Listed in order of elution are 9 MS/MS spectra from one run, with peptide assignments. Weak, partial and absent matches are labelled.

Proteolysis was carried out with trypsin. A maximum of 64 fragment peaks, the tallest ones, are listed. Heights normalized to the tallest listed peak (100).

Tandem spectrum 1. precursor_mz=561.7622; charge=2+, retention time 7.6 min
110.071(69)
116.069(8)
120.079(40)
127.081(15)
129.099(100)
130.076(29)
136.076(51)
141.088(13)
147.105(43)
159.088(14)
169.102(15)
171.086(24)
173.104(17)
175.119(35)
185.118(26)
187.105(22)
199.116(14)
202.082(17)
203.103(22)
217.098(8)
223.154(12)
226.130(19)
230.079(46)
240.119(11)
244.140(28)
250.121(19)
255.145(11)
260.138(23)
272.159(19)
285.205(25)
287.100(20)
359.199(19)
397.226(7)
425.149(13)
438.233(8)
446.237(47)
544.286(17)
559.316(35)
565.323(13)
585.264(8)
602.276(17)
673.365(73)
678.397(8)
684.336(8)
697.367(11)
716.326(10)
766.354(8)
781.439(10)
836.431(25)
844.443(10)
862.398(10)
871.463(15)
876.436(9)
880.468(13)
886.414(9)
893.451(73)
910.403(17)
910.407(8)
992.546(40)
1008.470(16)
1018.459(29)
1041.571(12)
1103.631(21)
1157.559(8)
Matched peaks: y1+ = 175.119 | y3+ = 359.199 | y4+ = 446.237 | y5+ = 559.316 | y6+ = 673.365 | y7+ = 836.431 | y8+ = 893.451 | y9+ = 1008.470 | b2+ = 230.079 | b3+ = 287.100 | y2-NH3+ = 255.145 | y8-NH3+ = 876.436 | a2+ = 202.082 | immonium Y = 136.076
Sequence: NDGYNLSSPR, probability 99%
Molecular formula: C46H71N15O18; Explained intensity: 33%; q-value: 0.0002; Stretches of unproven order: S8-P9

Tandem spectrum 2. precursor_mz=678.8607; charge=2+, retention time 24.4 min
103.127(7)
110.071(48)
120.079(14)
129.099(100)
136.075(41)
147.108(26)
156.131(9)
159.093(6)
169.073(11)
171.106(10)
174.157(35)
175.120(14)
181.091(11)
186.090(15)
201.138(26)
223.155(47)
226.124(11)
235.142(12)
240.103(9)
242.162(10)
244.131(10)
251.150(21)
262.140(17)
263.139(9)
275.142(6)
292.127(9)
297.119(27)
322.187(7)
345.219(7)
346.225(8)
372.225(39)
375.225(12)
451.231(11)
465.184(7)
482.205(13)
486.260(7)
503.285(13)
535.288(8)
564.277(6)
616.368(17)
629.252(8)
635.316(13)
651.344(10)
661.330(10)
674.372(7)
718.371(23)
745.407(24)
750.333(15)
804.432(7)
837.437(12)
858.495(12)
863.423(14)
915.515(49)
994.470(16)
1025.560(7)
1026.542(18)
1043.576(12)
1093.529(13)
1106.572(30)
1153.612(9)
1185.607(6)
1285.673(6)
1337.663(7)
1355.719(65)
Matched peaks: y2+ = 262.140 | y3+ = 375.225 | y4+ = 503.285 | y5+ = 616.368 | y6+ = 745.407 | y7+ = 858.495 | y8+ = 915.515 | y9+ = 1043.576 | b2+ = 186.090 | y2-H2O+ = 244.131 | y4-NH3+ = 486.260 | y9-H2O+ = 1025.560 | y9-NH3+ = 1026.542 | y10-H2O+ = 1153.612 | b3-NH3+ = 297.119 | b5-NH3+ = 482.205
Sequence: QGQQGLELQIDK, probability 90%
Molecular formula: C57H97N17O21; Explained intensity: 24%; Stretches of unproven order: Q1-G2, D11-K12

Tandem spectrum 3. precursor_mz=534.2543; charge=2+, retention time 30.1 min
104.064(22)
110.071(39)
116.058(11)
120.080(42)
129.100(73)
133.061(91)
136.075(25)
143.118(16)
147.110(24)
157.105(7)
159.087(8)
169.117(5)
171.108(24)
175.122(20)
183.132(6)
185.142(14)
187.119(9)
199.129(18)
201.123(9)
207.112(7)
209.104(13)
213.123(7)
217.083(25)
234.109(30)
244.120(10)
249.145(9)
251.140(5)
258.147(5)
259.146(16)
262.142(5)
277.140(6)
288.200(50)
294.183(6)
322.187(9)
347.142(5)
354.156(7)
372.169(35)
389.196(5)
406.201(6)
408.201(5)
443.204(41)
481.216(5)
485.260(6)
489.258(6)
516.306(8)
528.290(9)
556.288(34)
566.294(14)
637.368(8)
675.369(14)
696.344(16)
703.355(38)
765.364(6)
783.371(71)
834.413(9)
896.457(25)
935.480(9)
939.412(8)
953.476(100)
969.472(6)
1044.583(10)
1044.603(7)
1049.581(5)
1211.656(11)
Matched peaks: y1+ = 133.061 | y2+ = 234.109 | y6+ = 696.344 | b3+ = 372.169 | b4+ = 443.204 | b5+ = 556.288 | b6+ = 703.355 | y2-NH3+ = 217.083 | y3-H2O+ = 347.142 | y7-H2O++ = 408.201 | b3-H2O+ = 354.156 | a2+ = 207.112 | a5+ = 528.290 | int HAL = 322.187 | immonium H = 110.071 | immonium F = 120.080 | immonium Y = 136.075
Sequence: AYHALFMTN, probability 99%
Molecular formula: C49H70N12O13S; Explained intensity: 38%; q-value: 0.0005; Stretches of unproven order: A1-H3

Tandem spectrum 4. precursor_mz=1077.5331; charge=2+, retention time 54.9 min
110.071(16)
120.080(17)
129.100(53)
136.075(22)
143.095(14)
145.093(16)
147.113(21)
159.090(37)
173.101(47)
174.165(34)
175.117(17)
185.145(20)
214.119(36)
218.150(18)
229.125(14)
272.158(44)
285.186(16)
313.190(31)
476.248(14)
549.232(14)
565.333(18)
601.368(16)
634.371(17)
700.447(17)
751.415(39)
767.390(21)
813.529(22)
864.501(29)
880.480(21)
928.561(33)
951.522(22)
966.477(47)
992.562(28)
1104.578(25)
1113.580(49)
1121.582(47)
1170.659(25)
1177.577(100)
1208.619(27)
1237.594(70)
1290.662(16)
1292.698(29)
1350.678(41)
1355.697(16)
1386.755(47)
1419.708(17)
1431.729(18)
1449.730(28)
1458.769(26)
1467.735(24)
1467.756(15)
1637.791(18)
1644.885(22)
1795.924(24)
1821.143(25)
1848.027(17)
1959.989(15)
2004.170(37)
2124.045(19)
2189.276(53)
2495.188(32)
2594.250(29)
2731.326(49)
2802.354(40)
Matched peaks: y1+ = 147.113 | y2+ = 218.150 | y11+ = 1177.577 | y12+ = 1290.662 | y13+ = 1419.708 | y11-CH4SO+ = 1113.580 | y13-CH4SO+ = 1355.697 | immonium Y = 136.075
Sequence: LYADASIEIPSDGLLEM[Oxidation]TAK as its M+1 isotope, probability 65%

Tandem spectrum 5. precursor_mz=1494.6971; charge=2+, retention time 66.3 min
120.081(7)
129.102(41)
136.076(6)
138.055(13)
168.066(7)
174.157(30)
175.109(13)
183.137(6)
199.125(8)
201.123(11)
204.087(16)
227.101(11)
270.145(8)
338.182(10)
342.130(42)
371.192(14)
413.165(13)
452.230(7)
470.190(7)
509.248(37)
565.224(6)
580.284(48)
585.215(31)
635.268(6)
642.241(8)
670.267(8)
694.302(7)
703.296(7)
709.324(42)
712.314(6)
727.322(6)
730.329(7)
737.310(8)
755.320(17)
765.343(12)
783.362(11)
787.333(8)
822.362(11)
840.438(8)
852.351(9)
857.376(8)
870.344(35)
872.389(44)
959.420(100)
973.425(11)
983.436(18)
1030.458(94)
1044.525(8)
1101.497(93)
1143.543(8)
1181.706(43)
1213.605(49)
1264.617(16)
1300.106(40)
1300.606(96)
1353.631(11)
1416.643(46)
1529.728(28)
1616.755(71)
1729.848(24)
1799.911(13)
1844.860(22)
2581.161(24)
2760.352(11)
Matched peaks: y2+ = 338.182 | y3+ = 452.230 | y4+ = 509.248 | y5+ = 580.284 | y6+ = 709.324 | y7+ = 872.389 | y8+ = 959.420 | y9+ = 1030.458 | y10+ = 1101.497 | y13+ = 1416.643 | y14+ = 1529.728 | y15+ = 1616.755 | y16+ = 1729.848 | y17+ = 1844.860 | y25++ = 1300.106 | b2+ = 201.123 | b7+ = 730.329 | y25-H2O+ = 2581.161 | b3-H2O+ = 270.145 | b4-H2O+ = 371.192 | b7-H2O+ = 712.314 | b8-H2O+ = 783.362 | b14-H2O+ = 1353.631 | int PE = 227.101 | int PED = 342.130 | int PEDA = 413.165 | int PEDAG = 470.190 | int PEDAGN[Deamidated] = 585.215 | immonium Y = 136.076 | y25++ M+1 = 1300.606
Sequence: LSSTPEDAGN[Deamidated]GIDISLDSLAASYEAGNYR as its M+1 isotope, probability 80% or LSSTPEDAGNGIDISLDSLAASYEAGNYR as its M+2 isotope, probability 5%
Deamidation and a 13C precursor both add about 1 Da.

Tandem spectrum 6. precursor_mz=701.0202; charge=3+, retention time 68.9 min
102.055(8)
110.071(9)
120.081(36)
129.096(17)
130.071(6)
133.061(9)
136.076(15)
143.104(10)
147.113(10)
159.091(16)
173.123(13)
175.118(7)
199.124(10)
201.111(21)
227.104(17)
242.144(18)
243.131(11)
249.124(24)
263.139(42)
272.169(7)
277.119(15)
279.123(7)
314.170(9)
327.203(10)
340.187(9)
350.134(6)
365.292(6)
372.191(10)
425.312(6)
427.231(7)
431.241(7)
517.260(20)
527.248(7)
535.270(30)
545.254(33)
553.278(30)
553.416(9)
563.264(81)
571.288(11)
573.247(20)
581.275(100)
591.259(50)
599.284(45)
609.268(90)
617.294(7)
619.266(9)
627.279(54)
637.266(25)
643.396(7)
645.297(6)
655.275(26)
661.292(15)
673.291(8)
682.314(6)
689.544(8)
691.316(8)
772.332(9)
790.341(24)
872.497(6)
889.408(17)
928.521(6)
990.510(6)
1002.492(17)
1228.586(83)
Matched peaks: y1+ = 147.113 | y3+ = 431.241 | y5+ = 661.292 | y6+ = 790.341 | y7+ = 889.408 | y8+ = 1002.492 | y10+ = 1228.586 | y15+++ = 571.288 | b2+ = 277.119 | y6-H2O+ = 772.332 | b3-H2O+ = 372.191 | a1+ = 102.055 | a2+ = 249.124 | int LEA = 314.170 | int LPE = 340.187 | immonium H = 110.071 | immonium F = 120.081
Sequence: EFLEAIGLPELVEN[Deamidated]DFHK, probability 85%
Molecular formula: C97H145N21O31; Explained intensity: 25%; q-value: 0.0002; Stretches of unproven order: E1-F2, E4-L8, P9-E10, N14-D15, F16-H17

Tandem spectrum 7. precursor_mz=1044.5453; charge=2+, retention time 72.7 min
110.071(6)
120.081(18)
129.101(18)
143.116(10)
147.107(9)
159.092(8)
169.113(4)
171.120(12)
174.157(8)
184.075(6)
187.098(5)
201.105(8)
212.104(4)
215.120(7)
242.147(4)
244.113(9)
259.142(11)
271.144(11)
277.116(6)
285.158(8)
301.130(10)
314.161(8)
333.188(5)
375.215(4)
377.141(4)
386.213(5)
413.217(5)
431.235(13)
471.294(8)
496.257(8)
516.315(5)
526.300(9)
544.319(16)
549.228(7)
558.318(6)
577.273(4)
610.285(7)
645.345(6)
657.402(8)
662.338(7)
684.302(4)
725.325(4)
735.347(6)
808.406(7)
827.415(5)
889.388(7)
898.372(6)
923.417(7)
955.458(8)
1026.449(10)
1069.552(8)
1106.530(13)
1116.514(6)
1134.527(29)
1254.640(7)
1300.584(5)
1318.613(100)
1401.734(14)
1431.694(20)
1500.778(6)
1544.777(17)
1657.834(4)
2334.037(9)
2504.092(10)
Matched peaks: y6+ = 662.338 | y10+ = 1106.530 | y12+ = 1318.613 | y13+ = 1431.694 | y14+ = 1544.777 | y15+ = 1657.834 | b4+ = 431.235 | b5+ = 544.319 | b6+ = 657.402 | y8-NH3+ = 889.388 | y12-H2O+ = 1300.584 | b4-H2O+ = 413.217 | b5-H2O+ = 526.300
Sequence: LSMVILLPDSIEDESTGLR, probability 90%
Molecular formula: C90H154N22O32S; Explained intensity: 35%; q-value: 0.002; Stretches of unproven order: L1-V4, P8-D9, S10-D13, E14-R19

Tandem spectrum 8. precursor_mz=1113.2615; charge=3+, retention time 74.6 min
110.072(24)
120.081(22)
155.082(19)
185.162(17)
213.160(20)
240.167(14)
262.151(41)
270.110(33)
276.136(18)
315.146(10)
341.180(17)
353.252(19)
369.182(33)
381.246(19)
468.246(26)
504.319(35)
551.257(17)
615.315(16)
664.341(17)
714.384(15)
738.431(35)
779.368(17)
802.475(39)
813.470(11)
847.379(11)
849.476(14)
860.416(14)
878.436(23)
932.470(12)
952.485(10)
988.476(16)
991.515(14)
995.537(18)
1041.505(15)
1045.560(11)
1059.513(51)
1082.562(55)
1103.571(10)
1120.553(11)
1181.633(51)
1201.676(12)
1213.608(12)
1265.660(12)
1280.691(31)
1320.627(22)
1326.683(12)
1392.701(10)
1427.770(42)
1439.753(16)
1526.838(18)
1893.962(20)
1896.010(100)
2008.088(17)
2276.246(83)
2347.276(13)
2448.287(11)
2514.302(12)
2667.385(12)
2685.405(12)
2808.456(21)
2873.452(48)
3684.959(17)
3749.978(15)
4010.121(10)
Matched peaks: b2+ = 213.160 | b8+ = 860.416 | b9+ = 988.476 | y17-NH3++ = 932.470 | y19-NH3++ = 1045.560 | a2+ = 185.162 | immonium H = 110.072 | immonium F = 120.081
Sequence: IVFQGEADQSPGIIPGDVVFVVSEQPHPVFK as its M+2 isotope, probability 35% or LQPEDWTSLDGPLQGLQTLLLMVLRQASGR as its M+2 isotope, probability 15%
Different peptides fit this precursor.

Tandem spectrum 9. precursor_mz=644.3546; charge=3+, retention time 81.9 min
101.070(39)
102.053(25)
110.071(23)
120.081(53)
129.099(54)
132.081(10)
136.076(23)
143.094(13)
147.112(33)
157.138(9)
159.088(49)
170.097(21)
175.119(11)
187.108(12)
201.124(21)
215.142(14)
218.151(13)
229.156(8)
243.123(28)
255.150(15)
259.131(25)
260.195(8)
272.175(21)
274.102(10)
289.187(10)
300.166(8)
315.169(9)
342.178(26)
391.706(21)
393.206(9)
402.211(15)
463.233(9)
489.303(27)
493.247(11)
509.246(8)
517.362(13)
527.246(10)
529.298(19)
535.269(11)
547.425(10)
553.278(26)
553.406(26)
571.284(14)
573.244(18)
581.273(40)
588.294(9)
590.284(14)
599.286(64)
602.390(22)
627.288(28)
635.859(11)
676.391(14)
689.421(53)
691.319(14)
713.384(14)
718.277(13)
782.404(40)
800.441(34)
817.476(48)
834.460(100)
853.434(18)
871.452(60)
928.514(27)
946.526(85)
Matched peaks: y1+ = 147.112 | y2+ = 218.151 | y3+ = 289.187 | y5+ = 489.303 | y6+ = 602.390 | y7+ = 689.421 | y8+ = 817.476 | y9+ = 946.526 | b6+ = 713.384 | b8+ = 871.452 | y2-NH3+ = 201.124 | y8-NH3+ = 800.441 | y9-H2O+ = 928.514 | b7-H2O+ = 782.404 | b7-H2O++ = 391.706 | b8-H2O+ = 853.434 | immonium Q = 101.070
Sequence: KDENILSAIEQSLSLAAK as its M+1 isotope, probability 99%
Molecular formula: C83H144N22O30; Explained intensity: 37%; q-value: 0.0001; Stretches of unproven order: K1-L6, S7-A8, S14-L15